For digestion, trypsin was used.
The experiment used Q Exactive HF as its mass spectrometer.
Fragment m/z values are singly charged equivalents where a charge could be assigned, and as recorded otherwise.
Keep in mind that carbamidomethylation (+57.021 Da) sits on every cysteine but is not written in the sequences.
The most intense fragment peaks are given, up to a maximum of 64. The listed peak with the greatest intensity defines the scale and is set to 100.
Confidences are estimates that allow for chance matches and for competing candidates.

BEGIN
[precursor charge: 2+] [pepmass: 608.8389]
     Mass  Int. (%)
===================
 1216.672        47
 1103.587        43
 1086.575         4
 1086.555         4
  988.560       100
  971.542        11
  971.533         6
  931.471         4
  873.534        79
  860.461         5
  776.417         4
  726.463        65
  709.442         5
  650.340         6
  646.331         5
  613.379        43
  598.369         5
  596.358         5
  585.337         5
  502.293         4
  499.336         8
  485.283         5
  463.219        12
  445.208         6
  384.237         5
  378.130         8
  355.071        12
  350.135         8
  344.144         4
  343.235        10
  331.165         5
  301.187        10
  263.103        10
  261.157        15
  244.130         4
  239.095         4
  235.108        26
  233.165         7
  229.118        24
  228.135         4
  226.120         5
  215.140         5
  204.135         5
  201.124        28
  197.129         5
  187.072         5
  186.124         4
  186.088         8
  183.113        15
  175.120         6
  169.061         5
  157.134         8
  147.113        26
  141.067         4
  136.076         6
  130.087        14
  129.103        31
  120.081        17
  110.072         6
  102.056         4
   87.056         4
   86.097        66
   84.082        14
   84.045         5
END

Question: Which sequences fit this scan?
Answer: LDN(+0.98)FINRPVK
Chance of being right: 99%

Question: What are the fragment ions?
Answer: 84.082 = imm(K-NH3), 86.097 = imm(L/I), 87.056 = imm(N), 120.081 = imm(F), 129.103 = y(1)-H2O, 130.087 = y(1)-NH3, 147.113 = y(1), 197.129 = internal PV, 201.124 = a(2), 228.135 = internal IN, 229.118 = b(2), 235.108 = internal N(+0.98)F-CO, 263.103 = internal N(+0.98)F, 343.235 = y(3), 344.144 = b(3), 378.130 = internal DN(+0.98)F, 384.237 = internal INR, 499.336 = y(4), 596.358 = y(5)-NH3, 613.379 = y(5), 709.442 = y(6)-NH3, 726.463 = y(6), 873.534 = y(7), 971.533 = y(8)-NH3, 988.560 = y(8), 1086.555 = y(9)-NH3, 1103.587 = y(9), 1216.672 = precursor

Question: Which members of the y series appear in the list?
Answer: y1, y3, y4, y5, y6, y7, y8 and y9.

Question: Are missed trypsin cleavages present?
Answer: No site was missed.

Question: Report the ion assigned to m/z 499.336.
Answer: The ion y(4) accounts for m/z 499.336: the last 4 residues (RPVK), charge 1+.